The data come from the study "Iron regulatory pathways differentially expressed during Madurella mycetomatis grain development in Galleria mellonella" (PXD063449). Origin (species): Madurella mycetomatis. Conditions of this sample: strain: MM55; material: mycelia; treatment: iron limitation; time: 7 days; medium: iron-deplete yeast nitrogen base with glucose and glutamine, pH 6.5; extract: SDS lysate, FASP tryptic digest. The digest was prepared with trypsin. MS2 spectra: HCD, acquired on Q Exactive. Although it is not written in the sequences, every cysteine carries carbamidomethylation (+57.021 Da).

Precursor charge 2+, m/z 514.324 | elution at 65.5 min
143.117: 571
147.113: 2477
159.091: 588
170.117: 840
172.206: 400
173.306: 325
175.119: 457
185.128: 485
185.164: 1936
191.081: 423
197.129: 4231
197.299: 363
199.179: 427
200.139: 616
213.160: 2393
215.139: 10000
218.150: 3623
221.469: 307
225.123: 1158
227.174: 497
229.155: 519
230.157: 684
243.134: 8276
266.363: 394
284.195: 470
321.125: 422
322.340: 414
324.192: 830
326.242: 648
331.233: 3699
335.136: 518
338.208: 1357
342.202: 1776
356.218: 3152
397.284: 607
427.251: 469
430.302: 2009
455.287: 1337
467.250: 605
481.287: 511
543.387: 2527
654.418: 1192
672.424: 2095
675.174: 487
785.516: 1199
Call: ELLELVLAK (0.99)
PTMs: none | Elemental formula: C48H86N10O14 | Monoisotopic mass: 1026.6325 Da | Share of listed intensity explained: 81%
Identified fragments: y1 (147.113) | internal LA (185.128) | internal LV-CO (185.164) | internal LL-CO (199.179) | y2-H2O (200.139) | internal LV (213.160) | a2 (215.139) | y2 (218.150) | b2-H2O (225.123) | internal LL (227.174) | b2 (243.134) | internal VLA (284.195) | internal ELV-H2O (324.192) | internal LVL (326.242) | y3 (331.233) | b3-H2O (338.208) | internal ELV (342.202) | b3 (356.218) | internal LVLA (397.284) | y4 (430.302) | internal LELV (455.287) | b4-H2O (467.250) | y5 (543.387) | y6-H2O (654.418) | y6 (672.424) | y7 (785.516)